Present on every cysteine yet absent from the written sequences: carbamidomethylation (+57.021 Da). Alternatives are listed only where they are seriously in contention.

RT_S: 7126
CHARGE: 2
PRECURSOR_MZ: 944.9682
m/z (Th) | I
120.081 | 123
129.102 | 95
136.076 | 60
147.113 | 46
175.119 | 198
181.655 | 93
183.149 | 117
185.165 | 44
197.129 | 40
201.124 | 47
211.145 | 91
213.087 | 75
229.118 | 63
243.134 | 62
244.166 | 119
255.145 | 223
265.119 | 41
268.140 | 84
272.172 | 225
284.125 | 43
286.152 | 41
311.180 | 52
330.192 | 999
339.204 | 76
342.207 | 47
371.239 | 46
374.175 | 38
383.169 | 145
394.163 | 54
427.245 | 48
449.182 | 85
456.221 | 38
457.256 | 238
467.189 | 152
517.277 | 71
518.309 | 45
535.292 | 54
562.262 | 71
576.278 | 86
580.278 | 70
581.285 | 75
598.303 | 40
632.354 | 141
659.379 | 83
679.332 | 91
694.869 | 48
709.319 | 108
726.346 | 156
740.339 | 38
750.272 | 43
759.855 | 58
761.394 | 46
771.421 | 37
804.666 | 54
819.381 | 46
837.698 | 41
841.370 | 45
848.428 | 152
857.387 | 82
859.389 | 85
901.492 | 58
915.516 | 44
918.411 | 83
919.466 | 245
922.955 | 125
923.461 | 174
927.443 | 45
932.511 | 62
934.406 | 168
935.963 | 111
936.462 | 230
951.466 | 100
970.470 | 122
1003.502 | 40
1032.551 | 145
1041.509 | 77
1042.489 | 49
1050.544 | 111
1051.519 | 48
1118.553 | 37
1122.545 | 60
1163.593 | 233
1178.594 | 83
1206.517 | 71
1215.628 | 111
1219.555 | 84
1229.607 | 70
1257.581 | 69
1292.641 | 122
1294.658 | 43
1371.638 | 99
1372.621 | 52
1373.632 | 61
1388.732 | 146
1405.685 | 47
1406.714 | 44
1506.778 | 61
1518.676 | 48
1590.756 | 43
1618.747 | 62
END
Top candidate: [-17.0265]-QRDTLEMIASENFVPR
Posterior probability: 0.99
Modified residues: cyclisation to pyroglutamate on the N-terminus | Formula: C81H129N23O27S | Calculated monoisotopic mass: 1887.9149 Da | Mass error: +3.7 ppm | Share of listed intensity explained: 38% | Bonds covered: 13 of 15 | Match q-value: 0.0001 | Organism: Mycobacterium tuberculosis | Residues whose order the peaks leave open: Q1-R2, T4-L5
Marked peaks:
120.081	Imm-F
175.119	y1
255.145	y2-NH3
268.140	b2
272.172	y2
371.239	y3
374.175	internal LEM
383.169	b3
467.189	b4-NH3
518.309	y4
580.278	b5-NH3
632.354	y5
709.319	b6-NH3
726.346	b6
759.855	b13 2+
761.394	y6
848.428	y7
857.387	b7
919.466	y8
935.963	precursor-H2O 2+
936.462	precursor-NH3 2+
970.470	b8
1032.551	y9
1041.509	b9
1163.593	y10
1257.581	b11
1292.641	y11
1371.638	b12
1506.778	y13
1518.676	b13
Probably co-isolated: IALM[+15.9949]CDVDIDGVISTPDAPSIYDIPK (3+, m/z 945.47): y1 147.113, y2 244.166, b7 819.381, y8 932.511, b8 934.406, y11 1215.628

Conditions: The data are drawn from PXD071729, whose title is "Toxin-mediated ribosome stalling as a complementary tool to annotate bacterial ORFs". The sample was obtained from Mycobacterium tuberculosis H37Rv. The sample was digested using trypsin. Acquired on Orbitrap Eclipse.